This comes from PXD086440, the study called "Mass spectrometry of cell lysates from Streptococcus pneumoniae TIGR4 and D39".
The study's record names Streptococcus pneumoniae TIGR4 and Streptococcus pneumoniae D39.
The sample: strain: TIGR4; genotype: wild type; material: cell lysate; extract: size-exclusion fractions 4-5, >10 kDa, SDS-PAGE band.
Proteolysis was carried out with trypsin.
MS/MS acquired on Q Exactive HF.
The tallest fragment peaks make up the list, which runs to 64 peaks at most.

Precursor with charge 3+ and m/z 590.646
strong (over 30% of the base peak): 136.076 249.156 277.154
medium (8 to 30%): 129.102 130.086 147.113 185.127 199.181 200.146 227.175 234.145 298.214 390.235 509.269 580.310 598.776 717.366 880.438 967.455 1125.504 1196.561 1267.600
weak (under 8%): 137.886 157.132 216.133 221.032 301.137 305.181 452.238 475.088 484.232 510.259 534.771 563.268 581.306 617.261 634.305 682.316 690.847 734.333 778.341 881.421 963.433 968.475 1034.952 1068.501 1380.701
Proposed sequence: IYILAAGTSYHAGFASK [99%]
Modifications: none
Calculated monoisotopic mass: 1768.9148 Da
Intensity explained: 81%
Bonds covered: 14 of 16
Protein: Glutamine--fructose-6-phosphate aminotransferase [isomerizing] (glmS, Q97SQ9)
Position in protein: 293-309
Organism: Streptococcus pneumoniae
Precursor neutral mass: 1768.916 Da
Explained peaks: 147.113 y1; 234.145 y2; 305.181 y3; 509.269 y5; 580.310 y6; 717.366 y7; 880.438 y8; 967.455 y9; 484.232 y9^2; 1068.501 y10; 563.268 y11^2; 1196.561 y12; 1267.600 y13; 634.305 y13^2; 1380.701 y14; 690.847 y14^2; 277.154 b2; 390.235 b3; 129.102 y1-H2O; 130.086 y1-NH3; 216.133 y2-H2O; 249.156 a2; 157.132 internal LA-CO; 185.127 internal LA; 199.181 internal IL-CO; 227.175 internal IL; 136.076 imm Y